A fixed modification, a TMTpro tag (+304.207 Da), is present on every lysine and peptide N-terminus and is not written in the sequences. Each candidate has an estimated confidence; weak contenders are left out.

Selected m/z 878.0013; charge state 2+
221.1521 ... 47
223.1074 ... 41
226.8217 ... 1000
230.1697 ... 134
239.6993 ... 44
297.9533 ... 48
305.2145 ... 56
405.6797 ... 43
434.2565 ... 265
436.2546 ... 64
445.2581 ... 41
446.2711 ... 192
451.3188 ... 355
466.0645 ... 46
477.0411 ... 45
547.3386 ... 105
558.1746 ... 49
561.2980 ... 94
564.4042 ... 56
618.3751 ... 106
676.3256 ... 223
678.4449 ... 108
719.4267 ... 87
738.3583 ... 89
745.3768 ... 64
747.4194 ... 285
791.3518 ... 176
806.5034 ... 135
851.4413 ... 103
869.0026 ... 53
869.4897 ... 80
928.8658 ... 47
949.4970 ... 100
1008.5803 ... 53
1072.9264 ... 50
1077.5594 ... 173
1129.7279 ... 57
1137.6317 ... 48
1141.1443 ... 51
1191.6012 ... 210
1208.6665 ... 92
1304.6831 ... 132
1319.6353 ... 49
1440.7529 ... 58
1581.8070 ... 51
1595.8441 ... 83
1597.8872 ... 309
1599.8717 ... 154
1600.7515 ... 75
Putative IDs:
- ELAEMAQNIK | 99%
Mods: only the fixed ones
Formula: C64[13C]14H133N15[15N]4O23S
Error: -0.7 ppm
Bond coverage: 8 of 9
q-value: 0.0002
Protein's organism: Bdellovibrio bacteriovorus
Observed mass: 1753.988 Da
Ion assignments:
221.1521 ... 47 unassigned
223.1074 ... 41 unassigned
226.8217 ... 1000 unassigned
230.1697 ... 134 unassigned
239.6993 ... 44 unassigned
297.9533 ... 48 unassigned
305.2145 ... 56 whole tag
405.6797 ... 43 unassigned
434.2565 ... 265 b1
436.2546 ... 64 unassigned
445.2581 ... 41 unassigned
446.2711 ... 192 unassigned
451.3188 ... 355 y1
466.0645 ... 46 unassigned
477.0411 ... 45 unassigned
547.3386 ... 105 b2
558.1746 ... 49 unassigned
561.2980 ... 94 unassigned
564.4042 ... 56 y2
618.3751 ... 106 b3
676.3256 ... 223 unassigned
678.4449 ... 108 y3
719.4267 ... 87 a4
738.3583 ... 89 unassigned
745.3768 ... 64 unassigned
747.4194 ... 285 b4
791.3518 ... 176 unassigned
806.5034 ... 135 y4
851.4413 ... 103 unassigned
869.0026 ... 53 prec-18^2
869.4897 ... 80 prec-17^2
928.8658 ... 47 unassigned
949.4970 ... 100 b6
1008.5803 ... 53 y6
1072.9264 ... 50 unassigned
1077.5594 ... 173 b7
1129.7279 ... 57 unassigned
1137.6317 ... 48 y7
1141.1443 ... 51 unassigned
1191.6012 ... 210 b8
1208.6665 ... 92 y8
1304.6831 ... 132 b9
1319.6353 ... 49 unassigned
1440.7529 ... 58 unassigned
1581.8070 ... 51 unassigned
1595.8441 ... 83 unassigned
1597.8872 ... 309 unassigned
1599.8717 ... 154 unassigned
1600.7515 ... 75 unassigned

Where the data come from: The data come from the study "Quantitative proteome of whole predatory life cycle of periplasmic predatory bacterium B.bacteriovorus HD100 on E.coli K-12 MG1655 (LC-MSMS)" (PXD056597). Species of origin: Bdellovibrio bacteriovorus HD100. Conditions of this sample: strain: HD100 and K-12 MG1655; material: cell pellet; genotype: wild type; medium: Ca/HEPES buffer. The proteins had been digested by trypsin. Instrument: Orbitrap Fusion Lumos.